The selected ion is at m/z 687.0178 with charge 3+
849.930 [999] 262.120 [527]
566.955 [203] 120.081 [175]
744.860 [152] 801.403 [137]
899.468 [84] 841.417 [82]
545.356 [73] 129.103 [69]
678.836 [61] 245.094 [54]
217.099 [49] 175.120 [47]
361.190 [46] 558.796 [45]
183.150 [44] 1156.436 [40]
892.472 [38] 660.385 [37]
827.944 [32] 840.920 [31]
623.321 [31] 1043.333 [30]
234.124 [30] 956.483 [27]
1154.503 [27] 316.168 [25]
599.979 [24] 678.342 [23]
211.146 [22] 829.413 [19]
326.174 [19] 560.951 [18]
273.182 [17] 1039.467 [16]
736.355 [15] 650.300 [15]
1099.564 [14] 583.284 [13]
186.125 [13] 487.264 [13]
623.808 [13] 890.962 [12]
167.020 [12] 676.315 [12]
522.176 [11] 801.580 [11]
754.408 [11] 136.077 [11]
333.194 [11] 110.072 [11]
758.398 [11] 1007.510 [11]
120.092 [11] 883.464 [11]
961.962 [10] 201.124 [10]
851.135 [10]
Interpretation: FNVPLDQEGNVADDTRIR (99%)
Mods: none
Chemical formula: C87H139N27O31
Calculated mass: 2058.0130 Da
Backbone bonds with an ion: 10 of 17
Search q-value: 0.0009
From protein: Phosphoglycerate kinase (pgk, A0A1M6C497)
Precursor neutral mass: 2058.032 Da
Ions assigned: 849.93 = y15^2, 262.12 = b2, 566.96 = y15^3, 120.08 = immonium F, 744.86 = y13^2, 801.40 = y14^2, 899.47 = y16^2, 841.42 = y15-NH3^2, 545.36 = y4, 678.84 = y12-NH3^2, 245.09 = b2-NH3, 175.12 = y1, 361.19 = b3, 558.80 = y10^2, 183.15 = PL-CO internal, 660.39 = y5, 840.92 = y15-H2O^2, 623.32 = y11^2, 234.12 = a2, 956.48 = y17^2, 599.98 = y16^3, 678.34 = y12-H2O^2, 211.15 = PL internal, 326.17 = PLD internal, 273.18 = y4^2, 736.36 = y13-NH3^2, 1099.56 = y10-NH3, 333.19 = a3

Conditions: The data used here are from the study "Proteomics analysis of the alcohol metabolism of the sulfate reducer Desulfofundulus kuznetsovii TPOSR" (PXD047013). The sample was obtained from Desulfofundulus sp. TPOSR. The study asks which enzymes a newly isolated thermophilic sulfate reducer uses to oxidise methanol, since its methyl transferase operon is incomplete. Cells were grown with sulfate and methanol, ethanol or lactate as electron donor, in medium with or without cobalt and vitamin B12, and whole-cell proteomes were compared by label-free quantification. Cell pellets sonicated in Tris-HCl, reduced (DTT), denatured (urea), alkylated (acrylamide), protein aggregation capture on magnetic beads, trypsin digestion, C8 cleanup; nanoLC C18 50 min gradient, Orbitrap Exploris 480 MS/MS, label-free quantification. Conditions of this sample: strain: TPOSR (DSM 110707); genome: GCF_011393055.1; material: cells; treatment: methanol (20 mM) as electron donor; time: mid-exponential phase. Enzyme: trypsin. Measured on Orbitrap Exploris 480 (HCD).